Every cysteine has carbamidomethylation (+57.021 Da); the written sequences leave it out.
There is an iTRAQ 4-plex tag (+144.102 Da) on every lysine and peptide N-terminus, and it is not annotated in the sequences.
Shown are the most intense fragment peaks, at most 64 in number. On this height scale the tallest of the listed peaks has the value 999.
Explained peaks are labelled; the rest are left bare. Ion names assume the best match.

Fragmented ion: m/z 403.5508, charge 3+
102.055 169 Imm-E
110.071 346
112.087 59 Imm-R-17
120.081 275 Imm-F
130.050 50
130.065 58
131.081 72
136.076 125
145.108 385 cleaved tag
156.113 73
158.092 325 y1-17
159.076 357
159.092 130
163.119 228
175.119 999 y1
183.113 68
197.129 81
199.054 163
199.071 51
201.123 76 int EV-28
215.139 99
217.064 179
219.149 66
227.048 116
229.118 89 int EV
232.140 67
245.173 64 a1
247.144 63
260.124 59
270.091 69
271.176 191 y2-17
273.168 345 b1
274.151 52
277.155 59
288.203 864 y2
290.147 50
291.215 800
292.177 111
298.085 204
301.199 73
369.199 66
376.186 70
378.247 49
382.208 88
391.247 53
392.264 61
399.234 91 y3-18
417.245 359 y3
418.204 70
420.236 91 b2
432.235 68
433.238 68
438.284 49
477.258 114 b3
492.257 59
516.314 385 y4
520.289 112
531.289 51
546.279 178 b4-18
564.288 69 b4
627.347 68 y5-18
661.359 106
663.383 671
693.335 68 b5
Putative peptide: QFGSEVELR [very strong, 99%]
PTMs: only the fixed ones
Calculated monoisotopic mass: 1207.6319 Da
Intensity explained: 49%
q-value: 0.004
From protein: Angiotensin-converting enzyme (Ace, P09470)
Position in protein: 1302-1310
Protein's organism: Mus musculus
Neutral mass: 1207.631 Da
Cleavage: one end was not made by the enzyme

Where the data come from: The sample was taken from Mus musculus. Experimental condition: material: sperm; itraq mix: Cmtm4 knockout and wild type. The proteins underwent trypsin digestion. The mass spectrometer used for acquisition was Q Exactive.